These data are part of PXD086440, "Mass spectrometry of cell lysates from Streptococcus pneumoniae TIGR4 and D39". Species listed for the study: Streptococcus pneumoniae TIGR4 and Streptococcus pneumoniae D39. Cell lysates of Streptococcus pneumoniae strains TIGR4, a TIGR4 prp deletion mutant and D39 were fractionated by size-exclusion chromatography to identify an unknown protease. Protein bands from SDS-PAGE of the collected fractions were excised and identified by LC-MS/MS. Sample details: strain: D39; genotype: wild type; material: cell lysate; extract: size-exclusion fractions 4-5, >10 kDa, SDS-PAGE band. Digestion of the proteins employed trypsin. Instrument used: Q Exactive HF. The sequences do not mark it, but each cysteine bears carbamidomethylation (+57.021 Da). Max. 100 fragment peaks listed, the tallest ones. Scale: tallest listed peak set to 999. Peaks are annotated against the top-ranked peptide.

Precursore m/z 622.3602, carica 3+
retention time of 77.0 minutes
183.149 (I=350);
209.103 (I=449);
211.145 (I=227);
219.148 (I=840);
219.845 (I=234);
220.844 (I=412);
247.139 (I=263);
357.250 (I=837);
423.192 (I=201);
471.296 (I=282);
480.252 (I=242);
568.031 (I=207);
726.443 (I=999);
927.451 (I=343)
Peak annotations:
- 357.250: y3 +PIK
- 471.296: y4 +N
- 726.443: y7 +GVV
- 927.451: b9
- 219.148: a2
- 183.149: internal-PI-28
- 209.103: internal-AH
- 211.145: internal-PI
Proposed sequence: FVSLAHASNVLGVVNPIK
P(correct): 60%
Close rivals: something else [40%]
Observed mass: 1864.059 Da